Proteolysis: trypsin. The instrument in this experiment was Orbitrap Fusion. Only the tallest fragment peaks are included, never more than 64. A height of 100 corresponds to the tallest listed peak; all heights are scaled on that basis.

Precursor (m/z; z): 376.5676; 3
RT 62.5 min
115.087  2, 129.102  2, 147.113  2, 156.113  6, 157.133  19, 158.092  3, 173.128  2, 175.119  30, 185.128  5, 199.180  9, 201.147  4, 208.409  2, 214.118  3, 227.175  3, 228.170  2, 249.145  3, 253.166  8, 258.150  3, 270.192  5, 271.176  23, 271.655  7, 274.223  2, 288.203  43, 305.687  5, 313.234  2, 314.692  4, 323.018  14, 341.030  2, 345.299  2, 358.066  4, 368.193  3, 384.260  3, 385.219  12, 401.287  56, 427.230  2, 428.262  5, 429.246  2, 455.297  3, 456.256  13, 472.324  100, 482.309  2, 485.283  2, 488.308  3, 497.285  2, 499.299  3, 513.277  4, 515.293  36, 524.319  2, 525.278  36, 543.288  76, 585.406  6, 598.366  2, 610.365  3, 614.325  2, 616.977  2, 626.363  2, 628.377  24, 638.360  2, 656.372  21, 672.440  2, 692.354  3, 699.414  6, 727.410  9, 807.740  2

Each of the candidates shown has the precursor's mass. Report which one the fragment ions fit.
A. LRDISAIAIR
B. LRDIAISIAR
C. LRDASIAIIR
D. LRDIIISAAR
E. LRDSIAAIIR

Best fit: C
The b and y ion matches total 6 for A, 3 for B, 13 for C, 3 for D and 9 for E.

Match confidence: confident, 99%
Annotated peaks: 157.133 -> IA-CO internal, 158.092 -> y1-NH3, 175.119 -> y1, 185.128 -> IA internal, 199.180 -> II-CO internal, 201.147 -> y3^2, 227.175 -> II internal, 253.166 -> b2-NH3, 270.192 -> b2, 271.176 -> y2-NH3, 288.203 -> y2, 368.193 -> b3-NH3, 384.260 -> y3-NH3, 385.219 -> b3, 401.287 -> y3, 428.262 -> a4, 455.297 -> y4-NH3, 456.256 -> b4, 472.324 -> y4, 515.293 -> a5, 525.278 -> b5-H2O, 543.288 -> b5, 585.406 -> y5, 628.377 -> a6, 638.360 -> b6-H2O, 656.372 -> b6, 672.440 -> y6, 699.414 -> a7, 727.410 -> b7